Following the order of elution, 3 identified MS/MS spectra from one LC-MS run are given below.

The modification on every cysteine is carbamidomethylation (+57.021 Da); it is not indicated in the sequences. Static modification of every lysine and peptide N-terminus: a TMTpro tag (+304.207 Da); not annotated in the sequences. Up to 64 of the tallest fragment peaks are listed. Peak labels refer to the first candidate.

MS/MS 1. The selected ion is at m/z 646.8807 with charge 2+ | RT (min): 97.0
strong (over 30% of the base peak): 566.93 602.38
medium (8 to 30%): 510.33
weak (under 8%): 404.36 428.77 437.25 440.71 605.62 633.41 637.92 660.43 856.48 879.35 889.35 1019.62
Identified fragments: y4 437.25, y6 +PV 633.41, b1 +V 404.36, b5 660.43, b7 +PV 856.48, b8 +Y 1019.62, b8 2+ 510.33
Rank 1: VGAGAPVYLAA
Certainty: high, 90%
Competing matches: -
Formula: C54[13C]7H98N12[15N]2O16
Observed mass: 1291.747 Da
Peptide ends: one end was not made by the enzyme

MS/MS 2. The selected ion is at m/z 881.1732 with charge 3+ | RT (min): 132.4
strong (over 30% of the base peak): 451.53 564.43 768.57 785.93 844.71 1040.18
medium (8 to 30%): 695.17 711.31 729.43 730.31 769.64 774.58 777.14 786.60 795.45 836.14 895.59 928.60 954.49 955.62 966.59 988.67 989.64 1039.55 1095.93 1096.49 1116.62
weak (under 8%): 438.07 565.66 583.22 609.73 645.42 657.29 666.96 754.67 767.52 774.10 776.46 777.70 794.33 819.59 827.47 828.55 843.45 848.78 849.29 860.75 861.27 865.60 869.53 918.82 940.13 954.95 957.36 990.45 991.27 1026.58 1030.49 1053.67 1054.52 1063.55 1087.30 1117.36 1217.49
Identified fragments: y1 +K 451.53, y2 +L 564.43, y4 +GF 768.57, y6 +AN(deam) 954.49, y7 +V 1053.67, y13 2+ 827.47, b3 +NLI 645.42, b4 +E 774.58, b6 +TI 988.67, b7 +Q 1116.62, b10 2+ +TNG 695.17, b13 2+ +SLV 844.71, b17 2+ 1039.55, b18 2+ +L 1096.49, y5-H2O 865.60, b11-H2O 2+ 729.43, b12-H2O 2+ 785.93, b15-H2O 2+ 928.60, y4 isotope 769.64, b6 isotope 989.64
Rank 1: NLIETIQTNGSLVAN(deam)GFLK
Certainty: high, 90%
Competing matches: NLIETIQTN(deam)GSLVANGFLK, very low, 5%
The fragments leave the site open.
Formula: C106[13C]14H199N25[15N]4O36
Source protein: Trifunctional purine biosynthetic protein adenosine-3 (Gart, Q64737)
Observed mass: 2640.498 Da

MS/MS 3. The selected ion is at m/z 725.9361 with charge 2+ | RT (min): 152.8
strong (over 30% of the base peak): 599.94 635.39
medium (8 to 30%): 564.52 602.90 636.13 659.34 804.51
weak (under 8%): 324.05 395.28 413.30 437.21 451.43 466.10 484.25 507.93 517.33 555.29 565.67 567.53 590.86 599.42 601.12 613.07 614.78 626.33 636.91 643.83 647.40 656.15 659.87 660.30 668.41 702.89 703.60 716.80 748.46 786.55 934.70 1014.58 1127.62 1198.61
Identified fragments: y3 +AAY 324.05, y6 +PLL 647.40, b3 +LVW 703.60, b4 +T 804.51, b6 +PL 1014.58, b7 +L 1127.62, b4-H2O 786.55
Rank 1: LVWTPLLAAY
Certainty: high, 90%
Competing matches: -
Formula: C66[13C]7H112N12[15N]2O16
Source protein: Brefeldin A-inhibited guanine nucleotide-exchange protein 2 (Arfgef2, A2A5R2)
Observed mass: 1449.858 Da
Peptide ends: one end was not made by the enzyme

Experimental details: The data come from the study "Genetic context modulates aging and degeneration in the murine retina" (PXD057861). In terms of species, the sample is from Mus musculus. Sample conditions: material: retina; mixed conditions: nine mouse strains at 4, 12 and 18 months, both sexes, plus pooled carrier channel. Protein cleavage by trypsin. These are CID spectra acquired on Orbitrap Eclipse. Fragment m/z values are accurate only to about 0.5.